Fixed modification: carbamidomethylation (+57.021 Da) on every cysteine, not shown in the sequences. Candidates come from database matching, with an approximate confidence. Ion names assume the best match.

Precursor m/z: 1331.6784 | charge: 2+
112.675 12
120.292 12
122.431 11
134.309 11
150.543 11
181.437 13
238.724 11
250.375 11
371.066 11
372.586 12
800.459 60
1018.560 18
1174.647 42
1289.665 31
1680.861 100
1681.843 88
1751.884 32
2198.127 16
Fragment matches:
800.459 → y8+
1018.560 → y10+
1174.647 → y12+
1289.665 → y13+
1680.861 → y16+
1751.884 → y17+
Potential peptides:
* VIDFTTAYAPFFN(deam)GVFAPADVSIAK (90%)
Modifications: deamidation on N13
Chemical formula: C128H184N26O36
Calculated monoisotopic mass: 2661.3367 Da
Precursor error: +2.1 ppm
Share of listed intensity explained: 56%
Backbone bonds with an ion: 6 of 24
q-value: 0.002
Neutral mass: 2661.342 Da

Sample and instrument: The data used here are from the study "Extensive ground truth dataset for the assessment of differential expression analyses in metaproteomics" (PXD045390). Proteins were cut into peptides with trypsin. Fragmentation: HCD; instrument: Orbitrap Exploris 480.